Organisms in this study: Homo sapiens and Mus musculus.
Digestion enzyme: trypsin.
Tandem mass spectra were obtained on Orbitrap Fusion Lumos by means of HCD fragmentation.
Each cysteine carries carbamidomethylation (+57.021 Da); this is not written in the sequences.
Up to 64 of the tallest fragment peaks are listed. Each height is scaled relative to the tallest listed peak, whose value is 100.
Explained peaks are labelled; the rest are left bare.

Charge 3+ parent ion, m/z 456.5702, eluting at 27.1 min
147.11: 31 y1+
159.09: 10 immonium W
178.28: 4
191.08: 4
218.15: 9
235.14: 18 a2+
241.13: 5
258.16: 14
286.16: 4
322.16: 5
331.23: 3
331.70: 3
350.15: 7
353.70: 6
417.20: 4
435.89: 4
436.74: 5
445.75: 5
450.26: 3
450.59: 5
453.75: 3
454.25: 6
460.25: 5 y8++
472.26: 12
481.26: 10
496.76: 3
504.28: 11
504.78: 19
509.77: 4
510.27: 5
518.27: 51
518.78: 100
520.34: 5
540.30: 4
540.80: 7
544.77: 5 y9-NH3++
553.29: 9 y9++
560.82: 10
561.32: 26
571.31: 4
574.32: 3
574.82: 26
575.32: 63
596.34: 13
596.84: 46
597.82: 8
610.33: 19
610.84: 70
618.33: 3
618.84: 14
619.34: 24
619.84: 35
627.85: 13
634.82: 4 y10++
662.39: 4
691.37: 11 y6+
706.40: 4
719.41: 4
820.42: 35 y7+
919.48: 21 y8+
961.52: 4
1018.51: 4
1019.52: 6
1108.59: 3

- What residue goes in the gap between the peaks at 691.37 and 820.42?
  For a gap of 129.05, the match is glutamate (E), with residue mass 129.04.

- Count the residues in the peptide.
  Its length is 11 residues.

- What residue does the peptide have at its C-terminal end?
  Lysine (K)

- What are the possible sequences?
  VYWVEESTARK (confidence 98%)

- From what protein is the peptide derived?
  Phosphatidylinositol 4-kinase alpha (PI4KA, P42356, Homo sapiens), residues 110 to 120; number of other genes with the same peptide: 1.

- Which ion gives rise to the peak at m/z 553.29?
  The peak at m/z 553.29 is the ion y9++, which here means the last 9 residues (WVEESTARK), charge 2+.

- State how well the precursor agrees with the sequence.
  The expected m/z is 456.5700, making the error +0.5 ppm.

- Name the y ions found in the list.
  y1, y6, y7, y8, y9 and y10.